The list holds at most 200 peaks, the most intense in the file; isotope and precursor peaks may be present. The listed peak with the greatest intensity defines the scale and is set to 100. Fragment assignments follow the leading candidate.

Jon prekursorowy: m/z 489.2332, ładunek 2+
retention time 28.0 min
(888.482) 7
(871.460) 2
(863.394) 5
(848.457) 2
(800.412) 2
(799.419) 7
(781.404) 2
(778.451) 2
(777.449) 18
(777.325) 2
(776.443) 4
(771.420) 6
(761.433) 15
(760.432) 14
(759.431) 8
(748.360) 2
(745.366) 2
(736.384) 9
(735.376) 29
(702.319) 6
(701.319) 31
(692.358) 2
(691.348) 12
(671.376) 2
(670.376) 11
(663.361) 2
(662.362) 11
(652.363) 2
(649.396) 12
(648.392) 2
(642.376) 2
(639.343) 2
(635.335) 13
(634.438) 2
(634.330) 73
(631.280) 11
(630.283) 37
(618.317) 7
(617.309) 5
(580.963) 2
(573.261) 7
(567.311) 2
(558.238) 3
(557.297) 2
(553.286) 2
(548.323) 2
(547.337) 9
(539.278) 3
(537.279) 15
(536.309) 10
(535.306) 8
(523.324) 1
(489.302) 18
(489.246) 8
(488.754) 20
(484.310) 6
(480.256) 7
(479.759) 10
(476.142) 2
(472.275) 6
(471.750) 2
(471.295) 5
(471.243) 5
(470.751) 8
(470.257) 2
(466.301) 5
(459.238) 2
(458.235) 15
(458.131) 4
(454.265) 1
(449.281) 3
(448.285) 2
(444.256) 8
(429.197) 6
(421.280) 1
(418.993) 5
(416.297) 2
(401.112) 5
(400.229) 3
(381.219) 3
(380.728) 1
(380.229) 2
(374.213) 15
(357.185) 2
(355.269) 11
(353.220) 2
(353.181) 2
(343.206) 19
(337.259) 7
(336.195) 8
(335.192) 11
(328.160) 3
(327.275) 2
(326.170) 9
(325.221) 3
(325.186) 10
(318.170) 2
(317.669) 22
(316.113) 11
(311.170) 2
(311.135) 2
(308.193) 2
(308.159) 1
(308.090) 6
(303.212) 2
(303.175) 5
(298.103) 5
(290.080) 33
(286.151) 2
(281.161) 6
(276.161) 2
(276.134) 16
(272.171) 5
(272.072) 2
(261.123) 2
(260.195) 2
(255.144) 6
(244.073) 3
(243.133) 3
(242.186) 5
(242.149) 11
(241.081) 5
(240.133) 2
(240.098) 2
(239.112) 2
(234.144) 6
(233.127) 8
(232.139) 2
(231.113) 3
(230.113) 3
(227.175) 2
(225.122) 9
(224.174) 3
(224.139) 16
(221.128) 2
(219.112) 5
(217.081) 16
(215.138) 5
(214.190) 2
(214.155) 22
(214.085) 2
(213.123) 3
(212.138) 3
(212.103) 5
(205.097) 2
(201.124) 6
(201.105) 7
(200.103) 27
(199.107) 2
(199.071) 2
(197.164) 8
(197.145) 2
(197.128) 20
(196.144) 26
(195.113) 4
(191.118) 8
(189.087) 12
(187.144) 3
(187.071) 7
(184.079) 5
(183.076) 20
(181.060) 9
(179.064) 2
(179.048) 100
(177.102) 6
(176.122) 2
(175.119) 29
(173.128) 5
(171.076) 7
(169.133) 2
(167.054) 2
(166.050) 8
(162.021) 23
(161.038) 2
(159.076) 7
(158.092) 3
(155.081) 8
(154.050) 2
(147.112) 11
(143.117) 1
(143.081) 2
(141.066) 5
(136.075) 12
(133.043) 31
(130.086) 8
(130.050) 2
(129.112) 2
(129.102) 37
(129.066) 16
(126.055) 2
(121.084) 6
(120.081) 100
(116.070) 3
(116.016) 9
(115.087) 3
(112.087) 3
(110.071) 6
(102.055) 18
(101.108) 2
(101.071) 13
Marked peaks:
179.048 → y1
290.080 → y2-H2O
133.043 → immonium C(cam)
102.055 → immonium E
670.376 → b6
355.269 → b3
337.259 → b3-H2O
799.419 → b7
771.420 → a7
484.310 → b4
308.090 → y2
234.144 → b4-NH3++
466.301 → b4-H2O
242.186 → b2
224.174 → b2-H2O
781.404 → b7-H2O
476.142 → y4-H2O
214.190 → a2
642.376 → a6
652.363 → b6-H2O
101.108 → a1
327.275 → a3
671.376 → b6 isotope
161.038 → y1-H2O
523.324 → b5-H2O
Best hit: KLLEGEEC(cam)
Assignment confidence: 0.65
Other contenders: another sequence or form 0.35
Neutral mass: 976.452 Da

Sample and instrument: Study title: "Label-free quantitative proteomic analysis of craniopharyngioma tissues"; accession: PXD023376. Sample: Homo sapiens. Experimental condition: material: tumor tissue; clinical group: papillary craniopharyngioma. Enzyme used for proteolysis: trypsin. The instrument was Q Exactive Plus, and the fragmentation method was HCD.